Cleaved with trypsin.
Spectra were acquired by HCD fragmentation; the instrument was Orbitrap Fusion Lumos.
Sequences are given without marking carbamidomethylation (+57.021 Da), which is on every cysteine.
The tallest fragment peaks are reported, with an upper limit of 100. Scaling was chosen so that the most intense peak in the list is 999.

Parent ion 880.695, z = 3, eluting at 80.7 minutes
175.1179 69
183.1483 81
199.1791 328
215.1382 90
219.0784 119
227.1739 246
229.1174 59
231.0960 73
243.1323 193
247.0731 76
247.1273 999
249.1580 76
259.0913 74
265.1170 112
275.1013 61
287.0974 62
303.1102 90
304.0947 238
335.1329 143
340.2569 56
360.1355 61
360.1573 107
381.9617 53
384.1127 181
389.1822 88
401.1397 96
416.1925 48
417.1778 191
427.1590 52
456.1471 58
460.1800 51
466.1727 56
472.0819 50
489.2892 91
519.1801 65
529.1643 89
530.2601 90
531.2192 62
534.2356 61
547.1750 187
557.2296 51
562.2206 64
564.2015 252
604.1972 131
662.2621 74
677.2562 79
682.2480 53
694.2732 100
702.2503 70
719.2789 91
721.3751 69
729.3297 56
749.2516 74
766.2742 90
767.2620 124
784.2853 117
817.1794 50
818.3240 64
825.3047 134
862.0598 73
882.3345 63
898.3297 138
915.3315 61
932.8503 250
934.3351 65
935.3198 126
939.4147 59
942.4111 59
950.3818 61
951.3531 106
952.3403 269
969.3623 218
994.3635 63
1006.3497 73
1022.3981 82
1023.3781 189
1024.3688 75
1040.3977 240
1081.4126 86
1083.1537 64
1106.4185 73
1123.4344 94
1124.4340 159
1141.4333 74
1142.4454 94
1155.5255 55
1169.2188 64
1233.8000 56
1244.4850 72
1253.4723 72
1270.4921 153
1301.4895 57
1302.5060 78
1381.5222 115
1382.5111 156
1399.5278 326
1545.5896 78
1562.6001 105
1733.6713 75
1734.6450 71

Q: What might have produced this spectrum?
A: GGDGNYGYNAATEEYGNMIDMGILD (confidence 99%)

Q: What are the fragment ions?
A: 199.1791 is int(IL-CO); 219.0784 is int(DM-CO); 227.1739 is int(IL); 229.1174 is y2-H2O; 231.0960 is int(TE); 247.0731 is int(DM); 247.1273 is y2; 259.0913 is int(EE); 287.0974 is b4; 303.1102 is int(GNM); 304.0947 is int(DMG); 335.1329 is int(GNY); 360.1355 is int(TEE); 360.1573 is int(MID); 384.1127 is b5-NH3; 401.1397 is b5; 416.1925 is int(GNMI); 417.1778 is int(IDMG); 466.1727 is int(YGNM); 530.2601 is y5-H2O; 547.1750 is b6-NH3; 564.2015 is b6; 604.1972 is b7-NH3; 766.2742 is b8-H2O; 767.2620 is b8-NH3; 784.2853 is b8; 898.3297 is b9; 951.3531 is b10-H2O; 952.3403 is b10-NH3; 969.3623 is b10; 1022.3981 is b11-H2O; 1023.3781 is b11-NH3; 1040.3977 is b11; 1123.4344 is b12-H2O; 1124.4340 is b12-NH3; 1141.4333 is b12; 1142.4454 is b12 isotope; 1253.4723 is b13-NH3; 1270.4921 is b13; 1381.5222 is b14-H2O; 1382.5111 is b14-NH3; 1399.5278 is b14; 1562.6001 is b15; 1733.6713 is b17

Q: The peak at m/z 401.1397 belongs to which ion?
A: The peak at m/z 401.1397 is assigned to b5, which represents the first 5 residues (GGDGN), charge 1+.

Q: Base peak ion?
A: m/z: 247.1273 | Ion: y2 | Description: the last 2 residues (LD), charge 1+

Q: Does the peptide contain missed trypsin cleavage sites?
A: None.

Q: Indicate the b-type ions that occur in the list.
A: b4, b5, b6, b8, b9, b10, b11, b12, b13, b14, b15 and b17.